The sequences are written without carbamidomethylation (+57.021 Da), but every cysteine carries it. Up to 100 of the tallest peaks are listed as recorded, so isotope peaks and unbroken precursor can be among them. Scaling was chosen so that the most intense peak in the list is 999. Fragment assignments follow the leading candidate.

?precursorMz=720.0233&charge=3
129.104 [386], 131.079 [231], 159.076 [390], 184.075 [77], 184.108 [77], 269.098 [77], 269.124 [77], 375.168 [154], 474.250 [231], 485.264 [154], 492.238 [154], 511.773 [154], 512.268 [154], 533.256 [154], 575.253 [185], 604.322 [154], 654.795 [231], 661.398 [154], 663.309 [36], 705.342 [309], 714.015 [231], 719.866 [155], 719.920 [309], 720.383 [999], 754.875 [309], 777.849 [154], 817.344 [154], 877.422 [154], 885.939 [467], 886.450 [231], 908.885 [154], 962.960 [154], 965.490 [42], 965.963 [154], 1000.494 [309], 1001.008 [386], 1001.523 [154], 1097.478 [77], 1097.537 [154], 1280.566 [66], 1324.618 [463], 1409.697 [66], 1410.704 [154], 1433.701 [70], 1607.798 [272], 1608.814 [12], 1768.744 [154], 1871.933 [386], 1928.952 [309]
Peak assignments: 663.31: y_5, 877.42: y_7, 1409.70: y_12, 705.34: y_12++, 754.88: y_13++, 1607.80: y_14, 885.94: y_15++, 1871.93: y_16, 1928.95: y_17, 1000.49: y_18++, 159.08: b_2, 269.12: b_4-H2O, 131.08: a_2, 714.02: parent-H2O+++, 1608.81: y_14 M+1
Match: SAAGTYVVFGEAKVDDMNKR
Estimated probability: 90%
Other contenders: none
Chemical formula: C93H148N26O31S
Precursor mass error: -2.0 ppm
Share of listed intensity explained: 35%
Cleavages seen: 9 of 19
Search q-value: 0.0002
Observed mass: 2157.048 Da
Order not shown by the fragments: S1-A2, F9-K13, V14-D15, D16-R20

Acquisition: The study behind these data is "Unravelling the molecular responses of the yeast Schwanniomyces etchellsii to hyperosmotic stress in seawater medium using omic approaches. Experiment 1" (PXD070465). Cells lysed, protein cleaned on 1D SDS-PAGE gel, trypsin digestion; nanoLC C18, 45 min gradient, TripleTOF 6600plus in SWATH mode, spectral library from gel slices. Sample conditions: organism: Schwanniomyces etchellsii; strain: CECT 11406; material: yeast cells. Enzyme: trypsin. The spectra were recorded on TripleTOF 6600+.